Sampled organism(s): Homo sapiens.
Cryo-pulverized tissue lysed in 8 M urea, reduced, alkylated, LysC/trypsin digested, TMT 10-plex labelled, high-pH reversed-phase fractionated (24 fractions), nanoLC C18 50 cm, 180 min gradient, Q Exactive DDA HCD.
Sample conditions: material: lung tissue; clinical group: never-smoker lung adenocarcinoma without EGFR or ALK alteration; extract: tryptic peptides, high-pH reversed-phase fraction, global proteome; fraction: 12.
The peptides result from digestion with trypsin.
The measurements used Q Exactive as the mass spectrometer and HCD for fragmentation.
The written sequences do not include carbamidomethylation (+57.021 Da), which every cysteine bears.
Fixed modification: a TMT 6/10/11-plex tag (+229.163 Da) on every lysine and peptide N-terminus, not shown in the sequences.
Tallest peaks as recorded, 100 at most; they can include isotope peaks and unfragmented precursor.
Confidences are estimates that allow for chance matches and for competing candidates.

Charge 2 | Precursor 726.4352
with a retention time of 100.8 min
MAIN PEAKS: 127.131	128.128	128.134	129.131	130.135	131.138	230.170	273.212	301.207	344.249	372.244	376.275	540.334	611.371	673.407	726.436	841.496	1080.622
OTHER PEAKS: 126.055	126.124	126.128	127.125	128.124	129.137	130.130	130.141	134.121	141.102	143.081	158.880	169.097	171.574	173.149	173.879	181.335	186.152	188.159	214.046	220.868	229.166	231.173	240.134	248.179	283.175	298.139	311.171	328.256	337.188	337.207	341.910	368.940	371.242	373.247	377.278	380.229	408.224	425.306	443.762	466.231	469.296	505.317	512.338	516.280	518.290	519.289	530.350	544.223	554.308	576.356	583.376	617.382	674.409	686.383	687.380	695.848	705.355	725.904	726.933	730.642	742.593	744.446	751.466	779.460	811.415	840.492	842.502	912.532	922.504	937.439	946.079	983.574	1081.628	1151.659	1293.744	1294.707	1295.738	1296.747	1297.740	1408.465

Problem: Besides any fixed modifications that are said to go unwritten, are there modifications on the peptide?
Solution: Nope.

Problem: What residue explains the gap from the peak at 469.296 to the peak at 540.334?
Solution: The separation is 71.038, consistent with alanine (A) at residue mass 71.037.

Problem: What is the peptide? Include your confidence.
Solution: AAPAAPAPAEK (confidence 99%)

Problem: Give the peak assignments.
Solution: 376.275 y1 +K, 505.317 y2 +E, 576.356 y3 +A, 673.407 y4 +P, 744.446 y5 +A, 841.496 y6 +P, 912.532 y7 +A, 983.574 y8 +A, 1080.622 y9 +P, 1151.659 y10 +A, 301.207 b1 +A, 372.244 b2 +A, 469.296 b3 +P, 540.334 b4 +A, 611.371 b5 +A, 779.460 b7 +PA, 273.212 a1, 344.249 a2, 512.338 a4, 583.376 a5, 751.466 a7, 726.436 parent^2, 141.102 AP-CO internal, 143.081 AA internal, 169.097 AP internal, 240.134 APA internal, 298.139 PAE internal, 311.171 APAA internal, 337.188 PAAP internal, 408.224 PAAPA internal, 466.231 PAPAE internal, 230.170 intact tag, 126.124 tag reporter, 126.128 tag reporter, 127.125 tag reporter, 127.131 tag reporter, 128.124 tag reporter, 128.128 tag reporter, 128.134 tag reporter, 129.131 tag reporter, 129.137 tag reporter, 130.130 tag reporter, 130.135 tag reporter, 130.141 tag reporter, 131.138 tag reporter, 231.173 intact tag iso1, 373.247 b2 iso1, 377.278 y1 iso1, 674.409 y4 iso1, 726.933 parent^2 iso1, 842.502 y6 iso1, 1081.628 y9 iso1